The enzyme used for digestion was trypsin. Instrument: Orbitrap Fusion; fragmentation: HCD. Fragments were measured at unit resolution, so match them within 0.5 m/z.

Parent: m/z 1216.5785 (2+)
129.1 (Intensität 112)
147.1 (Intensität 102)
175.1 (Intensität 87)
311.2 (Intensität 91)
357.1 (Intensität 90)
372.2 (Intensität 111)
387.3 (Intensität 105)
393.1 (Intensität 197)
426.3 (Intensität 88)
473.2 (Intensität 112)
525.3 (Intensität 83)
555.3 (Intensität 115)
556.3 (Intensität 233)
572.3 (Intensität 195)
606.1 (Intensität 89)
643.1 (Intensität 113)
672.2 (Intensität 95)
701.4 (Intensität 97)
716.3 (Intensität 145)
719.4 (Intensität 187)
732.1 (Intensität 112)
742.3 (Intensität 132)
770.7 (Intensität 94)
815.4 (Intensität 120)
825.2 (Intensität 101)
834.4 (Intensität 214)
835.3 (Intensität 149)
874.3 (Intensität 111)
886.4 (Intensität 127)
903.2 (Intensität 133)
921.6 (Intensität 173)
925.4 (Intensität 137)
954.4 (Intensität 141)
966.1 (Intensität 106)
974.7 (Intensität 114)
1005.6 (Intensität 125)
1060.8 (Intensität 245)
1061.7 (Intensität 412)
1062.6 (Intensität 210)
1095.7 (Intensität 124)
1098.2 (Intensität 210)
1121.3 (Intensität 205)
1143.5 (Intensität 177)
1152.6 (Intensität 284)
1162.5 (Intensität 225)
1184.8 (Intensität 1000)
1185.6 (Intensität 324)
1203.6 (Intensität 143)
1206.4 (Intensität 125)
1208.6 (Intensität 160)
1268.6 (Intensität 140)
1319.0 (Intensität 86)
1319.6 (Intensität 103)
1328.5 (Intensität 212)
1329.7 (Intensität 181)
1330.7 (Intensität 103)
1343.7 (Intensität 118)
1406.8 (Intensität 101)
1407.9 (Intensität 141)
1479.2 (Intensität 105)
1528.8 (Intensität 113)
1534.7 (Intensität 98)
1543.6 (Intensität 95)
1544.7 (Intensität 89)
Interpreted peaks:
147.1	y1
393.1	y3
556.3	y4
742.3	y6
1152.6	y21^2
372.2	b4
473.2	b5
572.3	b6
719.4	b7
834.4	b8
1543.6	b15
129.1	y1-H2O
555.3	b6-NH3
701.4	b7-H2O
1203.6	b12-NH3
1143.5	b21^2 or y21-H2O^2
835.3	b8 iso1
1544.7	b15 iso1
Peptide call: KGSVTVFDSQGNAHDM(+15.99)SVYFVK
Estimated confidence: firm
PTMs: oxidation on M16; Molecular formula: C107H162N28O35S; Matched intensity: 27%; Bond coverage: 11 of 21; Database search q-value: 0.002; Observed mass: 2431.142 Da